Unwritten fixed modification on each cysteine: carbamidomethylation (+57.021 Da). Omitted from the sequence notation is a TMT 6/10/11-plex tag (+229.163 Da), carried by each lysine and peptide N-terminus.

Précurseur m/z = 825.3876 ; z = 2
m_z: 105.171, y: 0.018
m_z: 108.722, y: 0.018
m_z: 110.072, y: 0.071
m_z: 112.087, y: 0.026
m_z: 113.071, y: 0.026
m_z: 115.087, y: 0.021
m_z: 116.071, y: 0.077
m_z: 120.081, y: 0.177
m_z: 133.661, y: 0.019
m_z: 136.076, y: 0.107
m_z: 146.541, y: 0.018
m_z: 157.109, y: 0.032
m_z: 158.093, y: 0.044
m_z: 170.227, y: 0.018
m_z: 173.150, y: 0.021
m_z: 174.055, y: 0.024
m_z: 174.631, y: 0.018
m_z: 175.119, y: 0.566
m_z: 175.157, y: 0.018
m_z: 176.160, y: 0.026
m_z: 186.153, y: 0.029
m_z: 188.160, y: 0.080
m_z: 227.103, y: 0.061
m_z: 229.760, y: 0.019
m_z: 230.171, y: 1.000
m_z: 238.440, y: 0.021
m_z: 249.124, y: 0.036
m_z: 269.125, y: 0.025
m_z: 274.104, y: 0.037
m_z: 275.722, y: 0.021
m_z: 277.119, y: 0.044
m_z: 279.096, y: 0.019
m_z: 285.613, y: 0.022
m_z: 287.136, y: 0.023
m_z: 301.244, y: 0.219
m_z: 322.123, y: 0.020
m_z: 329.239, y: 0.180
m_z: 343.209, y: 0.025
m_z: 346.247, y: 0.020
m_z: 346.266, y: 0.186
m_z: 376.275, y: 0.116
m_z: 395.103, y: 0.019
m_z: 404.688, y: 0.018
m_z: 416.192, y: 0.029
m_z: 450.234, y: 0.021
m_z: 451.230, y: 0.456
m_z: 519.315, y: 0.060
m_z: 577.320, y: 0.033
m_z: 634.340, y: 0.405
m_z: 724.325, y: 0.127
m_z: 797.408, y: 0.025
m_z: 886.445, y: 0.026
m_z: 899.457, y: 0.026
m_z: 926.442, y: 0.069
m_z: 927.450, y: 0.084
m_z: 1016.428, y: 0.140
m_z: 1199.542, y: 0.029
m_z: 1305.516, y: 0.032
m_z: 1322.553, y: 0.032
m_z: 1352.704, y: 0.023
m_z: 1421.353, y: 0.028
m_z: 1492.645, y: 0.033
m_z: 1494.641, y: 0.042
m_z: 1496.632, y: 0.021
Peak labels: 175.12 (y1), 451.23 (y3), 724.33 (y6), 1016.43 (y8), 329.24 (b1), 519.32 (b2), 634.34 (b3), 797.41 (b4), 926.44 (b5), 1199.54 (b8), 157.11 (y1-H2O), 158.09 (y1-NH3), 287.14 (y2-NH3), 301.24 (a1), 249.12 (FE-CO internal), 274.10 (TGD internal), 277.12 (FE internal), 279.10 (DY internal), 112.09 (imm(R-NH3)), 120.08 (imm(F)), 136.08 (imm(Y)), 230.17 (tag ion)
Plausible peptides:
1. VW(kyn)DYETGDFER	90%
Modifications: oxidation to kynurenine on W2; Calculated monoisotopic mass: 1648.7572 Da; Cleavages seen: 7 of 10; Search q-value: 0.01; Protein match: Platelet-activating factor acetylhydrolase IB subunit beta (Pafah1b1, P63005); Position in protein: 134-144

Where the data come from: Sample organism: Mus musculus. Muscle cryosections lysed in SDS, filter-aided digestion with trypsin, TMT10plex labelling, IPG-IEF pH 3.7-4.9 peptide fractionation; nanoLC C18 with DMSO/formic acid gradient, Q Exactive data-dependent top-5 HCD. Sample details: strain: C57BL/6 background; material: tibialis anterior muscle; health: mixed: healthy and Duchenne muscular dystrophy models; time: 80 weeks of age; multiplexed genotypes: wild type, mdx, mdx52 (3 mice each); fraction: IEF fraction 10. Protease used: trypsin. Recorded with HCD fragmentation (instrument: Q Exactive).